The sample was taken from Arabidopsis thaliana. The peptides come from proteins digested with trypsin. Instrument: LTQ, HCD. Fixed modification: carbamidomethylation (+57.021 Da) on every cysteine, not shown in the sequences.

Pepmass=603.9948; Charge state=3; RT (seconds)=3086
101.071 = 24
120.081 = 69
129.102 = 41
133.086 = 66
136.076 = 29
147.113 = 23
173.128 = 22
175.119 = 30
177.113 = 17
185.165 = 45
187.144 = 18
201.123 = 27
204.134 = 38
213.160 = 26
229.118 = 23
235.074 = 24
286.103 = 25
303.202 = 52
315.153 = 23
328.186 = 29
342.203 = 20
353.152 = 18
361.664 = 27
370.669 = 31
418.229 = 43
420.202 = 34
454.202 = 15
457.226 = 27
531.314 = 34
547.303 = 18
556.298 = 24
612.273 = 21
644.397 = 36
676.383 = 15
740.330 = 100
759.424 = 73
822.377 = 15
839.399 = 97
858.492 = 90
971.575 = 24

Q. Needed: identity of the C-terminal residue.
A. K (lysine).

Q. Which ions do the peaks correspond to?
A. y1 +K at 147.113; y2 +G at 204.134; y3 +V at 303.202; y4 +D at 418.229; y5 +L at 531.314; y6 +L at 644.397; y7 +D at 759.424; y8 +V at 858.492; y9 +I at 971.575; b3 +TNH at 353.152; b4 +T at 454.202; b6 +SA at 612.273; b7 +Q at 740.330; b7++ at 370.669; b8 +V at 839.399; b8++ at 420.202; y1-H2O at 129.102; b7-H2O++ at 361.664; b8-NH3 at 822.377; int(VI-CO) at 185.165; int(DL-CO) at 201.123; int(VI) at 213.160; int(DL) at 229.118; int(IVD) at 328.186; int(DLL) at 342.203; int(DLLD) at 457.226; immonium Q at 101.071

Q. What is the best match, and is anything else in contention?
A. TNHTSAQVIVDLLDVGK (99%)

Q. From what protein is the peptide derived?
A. Peroxisomal fatty acid beta-oxidation multifunctional protein MFP2 (MFP2, Q9ZPI5), residues 465 to 481 (not unique: other genes encoding it, 2).

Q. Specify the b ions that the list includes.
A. b3, b4, b6, b7 and b8.

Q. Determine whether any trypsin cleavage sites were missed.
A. It has none.